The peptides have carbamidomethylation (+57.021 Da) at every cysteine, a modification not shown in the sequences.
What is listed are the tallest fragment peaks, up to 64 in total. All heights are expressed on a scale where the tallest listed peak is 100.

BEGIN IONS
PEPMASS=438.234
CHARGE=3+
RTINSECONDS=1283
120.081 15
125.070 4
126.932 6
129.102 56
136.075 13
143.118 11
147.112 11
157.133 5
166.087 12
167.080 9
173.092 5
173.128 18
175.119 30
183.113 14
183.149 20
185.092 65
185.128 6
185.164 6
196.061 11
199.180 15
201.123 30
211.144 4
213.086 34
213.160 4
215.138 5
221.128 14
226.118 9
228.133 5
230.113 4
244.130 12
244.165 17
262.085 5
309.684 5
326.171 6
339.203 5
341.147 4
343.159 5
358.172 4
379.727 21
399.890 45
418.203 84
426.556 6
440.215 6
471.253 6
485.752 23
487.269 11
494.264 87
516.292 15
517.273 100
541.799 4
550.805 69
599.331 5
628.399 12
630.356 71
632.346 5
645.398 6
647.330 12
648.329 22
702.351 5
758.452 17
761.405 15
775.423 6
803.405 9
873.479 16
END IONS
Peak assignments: 175.12 y1; 183.15 PL-CO internal; 185.09 a2; 185.16 LV-CO internal; 211.14 PL internal; 213.09 b2; 213.16 LV internal; 228.13 LN internal; 244.13 DK internal; 326.17 b3; 343.16 LND internal; 358.17 NDK internal; 379.73 y6^2; 399.89 y10^3; 418.20 y3; 440.22 b4; 471.25 LNDK internal; 485.75 y8-NH3^2; 494.26 y8^2; 517.27 y4; 541.80 y9-H2O^2; 550.81 y9^2; 599.33 y10^2; 630.36 y5; 758.45 y6; 873.48 y7
Leading candidate: DPLNDKLVNER, 99%
Modified residues: none; Formula: C55H93N17O20; Theoretical neutral mass: 1311.6783 Da; Share of listed intensity explained: 63%; Cleavages seen: 9 of 10; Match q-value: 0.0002; Protein match: Sodium/potassium-transporting ATPase subunit alpha (Atpalpha, A0A2B4SWH5); Position in protein: 177-187; Order not shown by the fragments: N9-E10

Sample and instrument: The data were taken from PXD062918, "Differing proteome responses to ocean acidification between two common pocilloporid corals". Derived from Stylophora pistillata. Sample conditions: material: whole body tissue; treatment: seawater pCO2 ~940 ppm; time: 62 days; medium: seawater at 28 C; method: Q Exactive HF, label-free. Proteins were cut into peptides with trypsin. The fragmentation method was HCD.